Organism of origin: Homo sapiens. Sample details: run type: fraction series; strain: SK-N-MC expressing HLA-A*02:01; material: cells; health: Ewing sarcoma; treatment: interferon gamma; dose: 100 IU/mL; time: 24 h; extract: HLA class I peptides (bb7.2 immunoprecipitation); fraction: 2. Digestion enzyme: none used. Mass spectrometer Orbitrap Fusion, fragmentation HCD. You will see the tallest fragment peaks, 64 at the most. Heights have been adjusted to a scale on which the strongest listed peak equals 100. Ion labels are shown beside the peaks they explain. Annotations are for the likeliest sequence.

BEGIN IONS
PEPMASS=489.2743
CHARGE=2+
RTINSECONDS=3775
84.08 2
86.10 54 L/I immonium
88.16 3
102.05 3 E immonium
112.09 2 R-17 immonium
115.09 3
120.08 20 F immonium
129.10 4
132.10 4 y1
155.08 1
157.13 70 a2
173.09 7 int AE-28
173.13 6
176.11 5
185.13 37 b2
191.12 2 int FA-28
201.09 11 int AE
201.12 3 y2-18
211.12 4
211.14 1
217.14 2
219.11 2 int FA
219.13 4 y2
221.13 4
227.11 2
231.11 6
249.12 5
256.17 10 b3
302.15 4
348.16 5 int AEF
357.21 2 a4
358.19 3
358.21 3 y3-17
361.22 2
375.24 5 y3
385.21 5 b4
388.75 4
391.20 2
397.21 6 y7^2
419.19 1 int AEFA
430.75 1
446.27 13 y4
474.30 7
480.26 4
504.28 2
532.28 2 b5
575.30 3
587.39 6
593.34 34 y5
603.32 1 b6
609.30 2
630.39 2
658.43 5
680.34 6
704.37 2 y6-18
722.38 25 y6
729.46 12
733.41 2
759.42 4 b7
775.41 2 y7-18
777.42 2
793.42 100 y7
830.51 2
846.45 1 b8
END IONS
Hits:
* AIAEFARSL [0.99]
Formula: C44H72N12O13
Calculated monoisotopic mass: 976.5342 Da
Bonds covered: 7 of 8
From protein: T-complex protein 1 subunit alpha (TCP1, P17987)
Residues: 437-445
Taxon: Homo sapiens
Another precursor seems to contribute: FTAAIISRV (2+), giving 249.12 is b2; 361.22 is y3; 391.20 is b4; 474.30 is y4; 504.28 is b5; 587.39 is y5; 658.43 is y6; 729.46 is y7; 830.51 is y8